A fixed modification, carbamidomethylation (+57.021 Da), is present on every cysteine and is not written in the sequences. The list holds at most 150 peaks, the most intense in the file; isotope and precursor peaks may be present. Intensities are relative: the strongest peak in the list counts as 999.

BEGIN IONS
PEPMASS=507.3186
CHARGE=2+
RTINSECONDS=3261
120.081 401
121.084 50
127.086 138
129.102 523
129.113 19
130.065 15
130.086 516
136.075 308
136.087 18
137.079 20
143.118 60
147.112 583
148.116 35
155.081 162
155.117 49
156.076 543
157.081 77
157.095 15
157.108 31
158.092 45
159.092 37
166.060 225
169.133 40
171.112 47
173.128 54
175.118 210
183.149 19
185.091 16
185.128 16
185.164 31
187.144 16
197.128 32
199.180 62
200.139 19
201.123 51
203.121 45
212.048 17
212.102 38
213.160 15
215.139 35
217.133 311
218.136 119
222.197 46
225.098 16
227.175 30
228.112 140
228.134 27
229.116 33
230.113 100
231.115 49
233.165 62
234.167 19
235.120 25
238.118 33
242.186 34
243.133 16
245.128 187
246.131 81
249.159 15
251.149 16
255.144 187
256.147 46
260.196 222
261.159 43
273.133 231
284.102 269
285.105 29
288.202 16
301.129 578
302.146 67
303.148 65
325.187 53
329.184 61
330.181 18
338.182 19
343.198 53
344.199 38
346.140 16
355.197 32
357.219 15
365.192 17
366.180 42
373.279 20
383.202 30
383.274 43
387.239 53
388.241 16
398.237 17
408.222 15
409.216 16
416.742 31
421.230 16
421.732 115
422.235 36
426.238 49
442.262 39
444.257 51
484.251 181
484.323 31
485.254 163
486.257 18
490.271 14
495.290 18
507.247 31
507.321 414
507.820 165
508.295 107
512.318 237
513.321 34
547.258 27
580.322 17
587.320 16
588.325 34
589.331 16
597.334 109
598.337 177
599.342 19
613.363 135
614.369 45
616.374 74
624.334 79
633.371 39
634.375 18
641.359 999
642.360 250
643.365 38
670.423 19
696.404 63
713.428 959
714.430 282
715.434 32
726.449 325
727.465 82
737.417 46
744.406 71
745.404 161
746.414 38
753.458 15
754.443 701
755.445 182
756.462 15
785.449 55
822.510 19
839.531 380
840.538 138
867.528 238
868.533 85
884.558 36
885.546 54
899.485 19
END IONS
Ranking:
#1 RLLEELLK | near certain, 99%
Modified residues: none
Calculated mass: 1012.6281 Da
Precursor error: -5.4 ppm
Explained intensity: 40%
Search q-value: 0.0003
Stretches of unproven order: R1-L3
Interpreted peaks:
y1-H2O: 129.102
a1: 129.113
y1-NH3: 130.086
y1: 147.112
y1 13C: 148.116
y2-H2O: 242.186
y2: 260.196
y3: 373.279
b3: 383.274
a4: 484.323
b4-NH3: 495.290
precursor 2+: 507.321
precursor 2+ 13C: 507.820
b4: 512.318
b4 13C: 513.321
a5: 613.363
a5 13C: 614.369
b5-NH3: 624.334
b5: 641.359
b5 13C: 642.360
b5 13C2: 643.365
a6: 726.449
b6-NH3: 737.417
b6: 754.443
b6 13C: 755.445
a7: 839.531
a7 13C: 840.538
b7: 867.528
b7 13C: 868.533

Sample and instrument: The analysed material came from Mus musculus. Conditions of this sample: material: male germ cells; fraction: fraction 4. The protein sample was treated with trypsin for digestion. Note that the data were acquired on Q Exactive HF with HCD fragmentation.